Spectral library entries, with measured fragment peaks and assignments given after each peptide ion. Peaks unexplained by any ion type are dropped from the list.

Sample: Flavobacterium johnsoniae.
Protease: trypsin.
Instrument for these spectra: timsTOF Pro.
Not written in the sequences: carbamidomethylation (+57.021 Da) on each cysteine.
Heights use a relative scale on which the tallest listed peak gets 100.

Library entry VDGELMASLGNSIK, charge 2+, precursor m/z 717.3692
272.120 : 15 <b3>;
300.155 : 22 <internal GEL>;
302.097 : 30 <internal DGE>;
373.170 : 11 <a4>;
383.154 : 10 <b4-H2O>;
401.165 : 40 <b4>;
415.183 : 21 <internal DGEL>;
461.273 : 13 <y4>;
486.253 : 17 <a5>;
514.253 : 42 <b5>;
517.288 : 16 <y10++>;
518.294 : 35 <y5>;
631.374 : 7 <y6>;
645.289 : 21 <b6>;
708.363 : 19 <parent-H2O++>;
785.353 : 7 <b8-H2O>;
789.445 : 100 <y8>;
898.427 : 9 <b9-H2O>;
902.481 : 6 <y9-H2O>;
920.487 : 88 <y9>;
1033.571 : 14 <y10>;
1433.727 : 27 <parent>
Assignment confidence: confident, 99%

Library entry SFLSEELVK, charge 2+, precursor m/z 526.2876
207.113 : 6 <a2>;
346.127 : 19 <internal SEE>;
359.265 : 5 <y3>;
617.349 : 6 <y5>;
704.386 : 60 <y6>;
817.465 : 100 <y7>
Assignment confidence: confident, 99%

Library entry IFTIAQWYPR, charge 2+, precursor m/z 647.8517
233.165 : 8 <a2>;
255.145 : 7 <y2-NH3>;
261.158 : 19 <b2>;
344.196 : 13 <b3-H2O>;
508.768 : 10 <y8-H2O++>;
582.303 : 26 <y9-H2O++>;
621.311 : 56 <y4>;
638.845 : 9 <parent-H2O++>;
749.371 : 91 <y5>;
820.403 : 76 <y6>;
933.498 : 40 <y7>;
1034.539 : 100 <y8>;
1181.598 : 13 <y9>
Assignment confidence: confident, 99%

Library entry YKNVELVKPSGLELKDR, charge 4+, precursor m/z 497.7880
406.212 : 15 <b3>;
452.265 : 13 <y12+++>;
459.249 : 15 <y8++>;
507.780 : 43 <y9++>;
531.322 : 64 <y4>;
571.829 : 13 <y10++>;
572.332 : 14 <y10++ iso1>;
609.028 : 16 <y16+++>;
634.318 : 16 <b5>;
660.372 : 49 <y5>;
830.465 : 22 <y7>;
846.478 : 27 <b7>;
994.555 : 21 <parent++>;
1014.555 : 100 <y9>
Assignment confidence: confident, 99%